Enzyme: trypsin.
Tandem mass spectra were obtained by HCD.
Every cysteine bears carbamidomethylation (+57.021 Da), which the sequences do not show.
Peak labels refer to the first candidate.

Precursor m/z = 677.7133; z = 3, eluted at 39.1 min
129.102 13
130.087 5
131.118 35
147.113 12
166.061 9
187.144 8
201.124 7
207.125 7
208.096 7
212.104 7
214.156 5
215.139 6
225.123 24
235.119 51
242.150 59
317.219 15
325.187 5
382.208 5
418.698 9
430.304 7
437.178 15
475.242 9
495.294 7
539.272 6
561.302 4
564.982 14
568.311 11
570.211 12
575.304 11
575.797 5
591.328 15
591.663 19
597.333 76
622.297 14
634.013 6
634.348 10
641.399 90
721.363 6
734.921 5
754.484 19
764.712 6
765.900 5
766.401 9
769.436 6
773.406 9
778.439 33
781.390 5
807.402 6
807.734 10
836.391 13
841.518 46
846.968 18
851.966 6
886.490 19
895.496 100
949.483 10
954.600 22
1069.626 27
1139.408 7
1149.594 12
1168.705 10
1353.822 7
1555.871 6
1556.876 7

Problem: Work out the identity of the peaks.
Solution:
- y17²⁺, 895.496
- y6, 641.399
- y17³⁺, 597.333
- b2, 242.150
- internal-PH, 235.119
- y8, 841.518
- y15²⁺, 778.439
- y10, 1069.626
- b2-NH3, 225.123
- y9, 954.600
- y17-H2O²⁺, 886.490
- y7, 754.484
- y16²⁺, 846.968
- y3, 317.219
- internal-PHSN[Deamidated], 437.178
- y16³⁺, 564.982
- internal-PHSN[Deamidated]GK, 622.297
- y1-H2O, 129.102
- y1, 147.113
- y11, 1168.705
- internal-PN, 212.104
- internal-LS, 201.124
- y4, 430.304
- y15 M+1, 1556.876
- y13, 1353.822
- internal-PH-CO, 207.125
- internal-PNIGI, 495.294
- y15-H2O²⁺, 769.436
- y15, 1555.871
- b10²⁺, 539.272
- y1-NH3, 130.087
- a2, 214.156
- internal-PNIG, 382.208
- y14²⁺, 734.921
- internal-LPN, 325.187

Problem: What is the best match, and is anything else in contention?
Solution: LQPHSN[Deamidated]GKVDLSLPNIGIK
Match probability: 0.99